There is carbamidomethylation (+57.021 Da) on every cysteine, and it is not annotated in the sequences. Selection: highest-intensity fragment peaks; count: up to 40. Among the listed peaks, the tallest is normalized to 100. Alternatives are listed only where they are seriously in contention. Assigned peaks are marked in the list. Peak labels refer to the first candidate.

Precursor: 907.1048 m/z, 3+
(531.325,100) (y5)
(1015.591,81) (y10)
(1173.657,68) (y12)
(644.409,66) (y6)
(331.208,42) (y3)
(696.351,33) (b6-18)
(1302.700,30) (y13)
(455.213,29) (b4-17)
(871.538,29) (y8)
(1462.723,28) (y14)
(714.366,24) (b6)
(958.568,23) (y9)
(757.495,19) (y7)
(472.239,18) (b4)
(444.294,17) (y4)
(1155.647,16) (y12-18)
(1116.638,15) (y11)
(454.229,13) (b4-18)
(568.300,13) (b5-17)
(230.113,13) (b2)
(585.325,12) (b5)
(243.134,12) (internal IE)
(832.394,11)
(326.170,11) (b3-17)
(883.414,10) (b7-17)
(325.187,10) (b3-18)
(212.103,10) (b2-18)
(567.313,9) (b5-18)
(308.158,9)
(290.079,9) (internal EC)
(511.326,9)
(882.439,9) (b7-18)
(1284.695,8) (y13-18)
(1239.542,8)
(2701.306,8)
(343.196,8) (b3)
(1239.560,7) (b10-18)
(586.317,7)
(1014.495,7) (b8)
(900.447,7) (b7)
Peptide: QTIELEWNNECEGTGSNLISLGVR, very high, 99%
Formula: C114H183N33O42S; Calculated monoisotopic mass: 2718.2919 Da; Precursor mass error: +0.2 ppm; Intensity explained: 94%; Cleavages seen: 19 of 23; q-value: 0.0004; Neutral mass: 2718.293 Da; Order taken from the database: Q1-T2, N9-E10, G22-R24

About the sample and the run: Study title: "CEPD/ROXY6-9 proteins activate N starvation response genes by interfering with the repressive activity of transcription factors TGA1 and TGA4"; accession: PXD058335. Source species: Arabidopsis thaliana. For digestion, trypsin was used. MS instrument: Q Exactive HF. The software merged each recognised isotope cluster into one peak at charge 1.